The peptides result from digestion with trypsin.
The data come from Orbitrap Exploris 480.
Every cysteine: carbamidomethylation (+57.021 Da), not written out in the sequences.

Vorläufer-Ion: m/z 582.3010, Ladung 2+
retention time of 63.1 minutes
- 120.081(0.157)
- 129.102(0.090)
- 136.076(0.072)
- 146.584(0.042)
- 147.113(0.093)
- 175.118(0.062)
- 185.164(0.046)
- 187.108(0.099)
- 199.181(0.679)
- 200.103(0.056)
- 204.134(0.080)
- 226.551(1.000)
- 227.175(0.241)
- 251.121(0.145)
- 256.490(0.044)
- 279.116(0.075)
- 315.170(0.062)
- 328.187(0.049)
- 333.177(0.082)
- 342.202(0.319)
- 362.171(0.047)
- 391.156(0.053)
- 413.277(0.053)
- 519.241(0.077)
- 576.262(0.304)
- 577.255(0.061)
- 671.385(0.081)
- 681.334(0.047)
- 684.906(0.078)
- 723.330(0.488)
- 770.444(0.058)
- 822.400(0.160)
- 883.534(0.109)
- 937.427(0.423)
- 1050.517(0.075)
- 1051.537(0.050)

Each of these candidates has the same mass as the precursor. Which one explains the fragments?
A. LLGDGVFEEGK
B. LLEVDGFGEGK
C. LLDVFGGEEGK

LLDVFGGEEGK, labeled C. Looking at matched b and y ions, we get 6 for A, 6 for B and 12 for C.

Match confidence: 99%
Marked peaks: 147.113 y1, 204.134 y2, 333.177 y3, 519.241 y5, 576.262 y6, 723.330 y7, 362.171 y7^2, 822.400 y8, 937.427 y9, 1050.517 y10, 227.175 b2, 342.202 b3, 129.102 y1-H2O, 187.108 y2-NH3, 315.170 y3-H2O, 251.121 y5-H2O^2, 199.181 a2, 328.187 int. LDV, 120.081 imm F